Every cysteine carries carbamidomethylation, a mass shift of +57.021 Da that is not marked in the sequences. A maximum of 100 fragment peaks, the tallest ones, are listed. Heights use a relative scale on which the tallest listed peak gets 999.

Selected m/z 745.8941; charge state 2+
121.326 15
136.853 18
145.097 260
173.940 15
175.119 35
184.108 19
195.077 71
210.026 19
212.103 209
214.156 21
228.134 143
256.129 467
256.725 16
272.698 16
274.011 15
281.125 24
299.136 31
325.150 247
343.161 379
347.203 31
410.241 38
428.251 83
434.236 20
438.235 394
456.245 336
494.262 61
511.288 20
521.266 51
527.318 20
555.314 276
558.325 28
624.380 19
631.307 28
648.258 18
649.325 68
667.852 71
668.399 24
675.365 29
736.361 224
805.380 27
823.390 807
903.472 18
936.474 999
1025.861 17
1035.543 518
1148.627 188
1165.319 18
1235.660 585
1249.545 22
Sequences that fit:
1. [Delta:H(2)C(2)]-TQSLVISSQSSTAR - high, 85%
Modified residues: an acetaldehyde adduct on the N-terminus
Precursor error: +0.0 ppm
Backbone bonds with an ion: 11 of 13
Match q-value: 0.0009
Precursor neutral mass: 1489.774 Da
Stretches of unproven order: T1-Q2, T12-A13
Peak labels: 175.119 is y1, 347.203 is y3, 434.236 is y4, 521.266 is y5, 649.325 is y6, 736.361 is y7, 823.390 is y8, 936.474 is y9, 1035.543 is y10, 1148.627 is y11, 1235.660 is y12, 256.129 is b2, 343.161 is b3, 456.245 is b4, 555.314 is b5, 668.399 is b6, 805.380 is y8-18, 325.150 is b3-18, 438.235 is b4-18, 228.134 is a2, 428.251 is a4, 527.318 is a5

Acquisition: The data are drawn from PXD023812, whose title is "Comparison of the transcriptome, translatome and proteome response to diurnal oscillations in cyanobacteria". The specimen is from Synechocystis sp. PCC 6803 substr. GT-I. Experimental condition: strain: PCC 6803 substrain GT-I; material: cells; medium: BG-11; setting: turbidostat photobioreactor, artificial day-night light regime, 7% CO2. Digest: trypsin. The spectra come from Q Exactive HF, and fragmentation was by HCD.